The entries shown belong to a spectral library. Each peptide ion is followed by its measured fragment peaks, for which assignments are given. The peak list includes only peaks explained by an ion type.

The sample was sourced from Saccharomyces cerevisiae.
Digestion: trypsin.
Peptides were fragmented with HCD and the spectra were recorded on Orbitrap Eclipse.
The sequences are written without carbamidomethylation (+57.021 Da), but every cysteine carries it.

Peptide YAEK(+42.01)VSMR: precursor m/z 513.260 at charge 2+
mz:136.076 ab:999 imm(Y) / mz:791.409 ab:384 y6 / mz:207.113 ab:255 a2 / mz:862.448 ab:244 y7 / mz:492.261 ab:199 y4
mz:662.367 ab:194 y5 / mz:393.193 ab:180 y3 / mz:126.092 ab:156 imm(K(ac)-17) / mz:175.120 ab:108 y1 / mz:235.109 ab:107 b2
mz:773.399 ab:45 y6-18 / mz:371.193 ab:33 int(AEK(+42.01)) / mz:399.225 ab:32 int(EK(+42.01)V) / mz:306.161 ab:25 y2 / mz:381.215 ab:25 int(EK(+42.01)V-18)
How sure: 99%

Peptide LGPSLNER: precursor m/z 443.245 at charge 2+
mz:618.323 ab:999 y5 / mz:175.120 ab:729 y1 / mz:772.396 ab:589 y7 / mz:358.192 ab:555 y6(2+) / mz:171.114 ab:384 b2
mz:715.377 ab:314 y6 / mz:531.291 ab:244 y4 / mz:418.206 ab:184 y3 / mz:143.118 ab:173 a2
How sure: 99%

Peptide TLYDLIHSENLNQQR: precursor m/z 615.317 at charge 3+
mz:187.145 ab:999 a2 / mz:815.401 ab:477 y13(2+) / mz:988.478 ab:423 y8 / mz:563.273 ab:341 y9(2+) / mz:1125.536 ab:323 y9
mz:175.119 ab:214 y1 / mz:392.182 ab:187 int(LYD) / mz:215.140 ab:133 b2 / mz:733.870 ab:98 y12(2+) / mz:901.447 ab:97 y7
mz:806.890 ab:94 y13-17(2+) / mz:545.278 ab:92 y4 / mz:279.098 ab:91 int(YD) / mz:619.815 ab:71 y10(2+) / mz:806.395 ab:68 y13-18(2+)
mz:554.267 ab:68 y9-18(2+) / mz:772.402 ab:64 y6 / mz:658.362 ab:57 y5 / mz:676.856 ab:56 y11(2+) isotope / mz:676.359 ab:52 y11(2+)
mz:1238.618 ab:50 y10 / mz:225.099 ab:44 int(HS) / mz:505.263 ab:43 int(LYDL) / mz:431.234 ab:39 y3 / mz:244.093 ab:37 int(EN)
mz:1108.511 ab:36 y9-17
How sure: 99%